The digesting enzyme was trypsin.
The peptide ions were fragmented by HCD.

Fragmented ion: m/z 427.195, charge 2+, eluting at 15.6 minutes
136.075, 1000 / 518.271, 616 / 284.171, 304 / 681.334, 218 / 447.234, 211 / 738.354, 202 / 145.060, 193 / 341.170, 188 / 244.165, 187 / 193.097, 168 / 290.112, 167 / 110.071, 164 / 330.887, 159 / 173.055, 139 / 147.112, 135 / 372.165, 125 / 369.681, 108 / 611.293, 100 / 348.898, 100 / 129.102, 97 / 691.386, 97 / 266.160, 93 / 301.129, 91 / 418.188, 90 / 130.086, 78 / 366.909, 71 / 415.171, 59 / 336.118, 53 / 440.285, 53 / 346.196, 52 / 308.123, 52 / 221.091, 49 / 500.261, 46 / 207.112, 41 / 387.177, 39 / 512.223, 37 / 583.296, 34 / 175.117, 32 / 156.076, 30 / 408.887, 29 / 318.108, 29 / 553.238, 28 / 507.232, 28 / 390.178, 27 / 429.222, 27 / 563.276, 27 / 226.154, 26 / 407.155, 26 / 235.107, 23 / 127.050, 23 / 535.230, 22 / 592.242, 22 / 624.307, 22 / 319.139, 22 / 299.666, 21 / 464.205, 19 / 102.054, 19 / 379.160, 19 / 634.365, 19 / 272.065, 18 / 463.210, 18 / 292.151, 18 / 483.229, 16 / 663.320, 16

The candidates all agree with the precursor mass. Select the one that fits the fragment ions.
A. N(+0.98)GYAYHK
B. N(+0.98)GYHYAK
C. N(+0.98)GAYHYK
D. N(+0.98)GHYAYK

A; N(+0.98)GYAYHK. For the b and y ions, the match counts are 11 for A, 8 for B, 8 for C and 6 for D.

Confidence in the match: 0.99
Fragment annotation:
110.071  immonium H
129.102  y1-18
130.086  y1-17
136.075  immonium Y
145.060  a2
147.112  y1
173.055  b2
193.097  int(GY-28)
207.112  int(YA-28)
221.091  int(GY)
235.107  int(YA)
266.160  y2-18
284.171  y2
301.129  int(YH)
308.123  a3
318.108  b3-18
336.118  b3
341.170  y5(2+)
369.681  y6(2+)
372.165  int(AYH)
379.160  a4
407.155  b4
418.188  precursor-18(2+)
429.222  y3-18
447.234  y3
500.261  y4-18
518.271  y4
535.230  int(YAYH)
681.334  y5
738.354  y6